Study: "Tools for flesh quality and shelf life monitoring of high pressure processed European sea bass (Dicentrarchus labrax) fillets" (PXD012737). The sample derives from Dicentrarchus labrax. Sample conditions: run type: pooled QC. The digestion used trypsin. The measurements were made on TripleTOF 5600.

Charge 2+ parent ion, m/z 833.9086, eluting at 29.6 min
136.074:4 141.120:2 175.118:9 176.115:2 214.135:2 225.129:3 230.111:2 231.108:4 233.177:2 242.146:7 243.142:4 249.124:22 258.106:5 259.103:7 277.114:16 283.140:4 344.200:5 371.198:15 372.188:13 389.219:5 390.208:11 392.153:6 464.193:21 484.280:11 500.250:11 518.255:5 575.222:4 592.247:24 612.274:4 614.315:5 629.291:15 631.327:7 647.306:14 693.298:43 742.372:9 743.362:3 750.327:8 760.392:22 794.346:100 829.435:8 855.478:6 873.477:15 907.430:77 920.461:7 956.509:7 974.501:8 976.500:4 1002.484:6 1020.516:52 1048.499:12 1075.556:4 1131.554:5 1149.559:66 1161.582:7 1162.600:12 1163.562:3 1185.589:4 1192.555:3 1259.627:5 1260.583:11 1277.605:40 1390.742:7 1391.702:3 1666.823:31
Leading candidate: EFLQELLTTQC(pam)DR [near certain, 99%]
Modifications: propionamide on C11
Formula: C71H115N19O25S
Calculated monoisotopic mass: 1665.8032 Da
Error: -0.3 ppm
Share of listed intensity explained: 77%
Residues whose order the peaks leave open: E1-F2, C11-D12
What each peak is: 175.118 = y1; 464.193 = y3; 592.247 = y4; 693.298 = y5; 794.346 = y6; 907.430 = y7; 1020.516 = y8; 1149.559 = y9; 1277.605 = y10; 277.114 = b2; 390.208 = b3; 518.255 = b4; 647.306 = b5; 760.392 = b6; 873.477 = b7; 974.501 = b8; 1075.556 = b9; 575.222 = y4-17; 1131.554 = y9-18; 1259.627 = y10-18; 1260.583 = y10-17; 259.103 = b2-18; 372.188 = b3-18; 500.250 = b4-18; 629.291 = b5-18; 742.372 = b6-18; 743.362 = b6-17; 956.509 = b8-18; 249.124 = a2; 258.106 = int(QE); 389.219 = int(FLQ); 484.280 = int(LQEL)